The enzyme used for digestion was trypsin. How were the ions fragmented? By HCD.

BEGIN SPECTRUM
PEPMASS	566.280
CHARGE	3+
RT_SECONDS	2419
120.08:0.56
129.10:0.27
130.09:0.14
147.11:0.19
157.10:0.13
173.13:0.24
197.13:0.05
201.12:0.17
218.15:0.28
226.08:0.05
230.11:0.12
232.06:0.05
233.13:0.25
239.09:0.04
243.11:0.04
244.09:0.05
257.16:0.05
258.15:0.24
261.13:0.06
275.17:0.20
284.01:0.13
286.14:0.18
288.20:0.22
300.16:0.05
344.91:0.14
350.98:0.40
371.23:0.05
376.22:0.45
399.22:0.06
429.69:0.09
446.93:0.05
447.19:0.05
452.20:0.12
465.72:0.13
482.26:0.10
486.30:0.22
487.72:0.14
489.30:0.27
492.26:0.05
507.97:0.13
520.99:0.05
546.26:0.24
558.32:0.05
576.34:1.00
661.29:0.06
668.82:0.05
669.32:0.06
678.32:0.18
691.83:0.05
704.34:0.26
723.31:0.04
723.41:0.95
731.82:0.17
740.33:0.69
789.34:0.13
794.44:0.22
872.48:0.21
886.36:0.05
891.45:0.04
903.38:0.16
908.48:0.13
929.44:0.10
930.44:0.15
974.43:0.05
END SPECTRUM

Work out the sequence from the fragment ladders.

Since the precursor at m/z 566.280 has charge 3+, its neutral mass is 1695.818 Da.

y ladder (C-terminus first), start = water + proton (19.018):
y1 147.11: +128.09 = K
y2 275.17: +128.06 = Q
y3 376.22: +101.05 = T
y4 489.30: +113.08 = L/I
y5 576.34: +87.04 = S
y6 723.41: +147.07 = F
y7 794.44: +71.03 = A
y8 908.48: +114.04 = N
Gap from the last y ion to MH+: 788.35 = residues left unassigned

b series, reading in from the N-terminus, initial value a proton (1.007):
b 157.10: +156.09 = possibly R, or G + V
b 286.14: +129.04 = E
b 399.22: +113.08 = L/I
b 546.26: +147.04 = M(+15.99)
b 661.29: +115.03 = D
b 789.34: +128.05 = Q
b 903.38: +114.04 = N
b 974.43: +71.05 = A

Putting the steps together: {156.09}ELM[Oxidation]DQNAFSLTQK. This is not a full sequence. Each L may be isoleucine.

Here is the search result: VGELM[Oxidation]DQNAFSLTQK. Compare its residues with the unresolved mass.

VG accounts for the 156.09 gap (calc. 156.090).
Whole peptide: calculated 1695.814 Da, measured 1695.818.

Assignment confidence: 99%
Fragment matches: immonium F = 120.08; a2+ = 129.10; y1-NH3+ = 130.09; y1+ = 147.11; b2+ = 157.10; internal SL-CO = 173.13; internal SL = 201.12; internal TQ = 230.11; internal LM[Oxidation]-CO = 233.13; internal QN = 243.11; internal DQ = 244.09; y2-H2O+ = 257.16; a3+ = 258.15; internal LM[Oxidation] = 261.13; y2+ = 275.17; b3+ = 286.14; internal GEL = 300.16; a4+ = 371.23; y3+ = 376.22; b4+ = 399.22; internal GELM[Oxidation] = 447.19; b5-CH4SO+ = 482.26; y4+ = 489.30; b5+ = 546.26; y5-H2O+ = 558.32; y5+ = 576.34; b6+ = 661.29; y6+ = 723.41; b7+ = 789.34; y7+ = 794.44; b8-NH3+ = 886.36; y8-NH3+ = 891.45; b8+ = 903.38; y8+ = 908.48; b9+ = 974.43